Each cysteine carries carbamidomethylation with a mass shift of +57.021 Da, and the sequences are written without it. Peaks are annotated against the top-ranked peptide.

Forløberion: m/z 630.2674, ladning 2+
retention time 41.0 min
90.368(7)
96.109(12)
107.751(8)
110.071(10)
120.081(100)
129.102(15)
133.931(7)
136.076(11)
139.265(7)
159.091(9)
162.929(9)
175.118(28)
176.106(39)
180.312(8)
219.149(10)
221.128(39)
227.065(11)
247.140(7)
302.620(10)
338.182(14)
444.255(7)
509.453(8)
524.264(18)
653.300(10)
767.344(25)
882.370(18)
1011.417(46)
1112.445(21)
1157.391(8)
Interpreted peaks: y1 +R at 175.118; y2 +Y at 338.182; y3 +W at 524.264; y4 +E at 653.300; y5 +N at 767.344; y6 +D at 882.370; y7 +E at 1011.417; y8 +T at 1112.445; a2 at 221.128; F immonium at 120.081; Y immonium at 136.076; W immonium at 159.091
What it could be:
1. FTEDNEWYR	firm
PTMs: none
Calculated mass: 1258.5255 Da
Explained intensity: 65%
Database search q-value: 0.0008
Protein: Probable endonuclease LCL3 (ASPBRDRAFT_124683, A0A1L9ULF2)
Position in protein: 711-719
Observed mass: 1258.520 Da
Stretches of unproven order: none

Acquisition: The origin of the sample is Aspergillus brasiliensis CBS 101740. Sample conditions: strain: CBS 101740; material: conidia; treatment: untreated control; dose: 0 J/cm2. The digest was prepared with trypsin. The peptides were measured on Q Exactive HF.